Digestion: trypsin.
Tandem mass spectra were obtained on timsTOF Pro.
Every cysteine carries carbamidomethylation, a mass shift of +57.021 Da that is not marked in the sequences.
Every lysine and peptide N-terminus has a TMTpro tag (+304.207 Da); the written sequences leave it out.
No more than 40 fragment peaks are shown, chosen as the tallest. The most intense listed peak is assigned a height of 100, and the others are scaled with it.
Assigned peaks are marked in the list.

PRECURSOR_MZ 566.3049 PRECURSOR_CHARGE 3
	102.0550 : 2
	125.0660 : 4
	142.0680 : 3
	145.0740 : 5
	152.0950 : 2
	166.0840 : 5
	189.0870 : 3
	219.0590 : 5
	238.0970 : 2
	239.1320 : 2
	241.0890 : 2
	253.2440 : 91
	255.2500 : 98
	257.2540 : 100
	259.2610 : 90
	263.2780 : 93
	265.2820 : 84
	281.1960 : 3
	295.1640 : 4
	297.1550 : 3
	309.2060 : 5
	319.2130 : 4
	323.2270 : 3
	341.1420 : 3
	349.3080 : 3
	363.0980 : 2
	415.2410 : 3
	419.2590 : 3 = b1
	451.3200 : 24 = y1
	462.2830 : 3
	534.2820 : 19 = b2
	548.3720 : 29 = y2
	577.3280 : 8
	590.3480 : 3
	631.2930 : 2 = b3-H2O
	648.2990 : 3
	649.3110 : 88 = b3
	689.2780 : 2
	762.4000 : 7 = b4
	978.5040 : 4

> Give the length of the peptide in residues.
It has 10 residues.

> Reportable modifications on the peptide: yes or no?
No, there is none to report.

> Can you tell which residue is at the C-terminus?
Residue: lysine (K).

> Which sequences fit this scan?
NDDITDGNPK
How sure: 99%

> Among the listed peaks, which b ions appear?
b1, b2, b3 and b4.

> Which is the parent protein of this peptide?
Dystonin (Dst, A0A9J7J1E6), residues 303 to 312 (not unique: other genes encoding it, 3).

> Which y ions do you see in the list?
y1 and y2.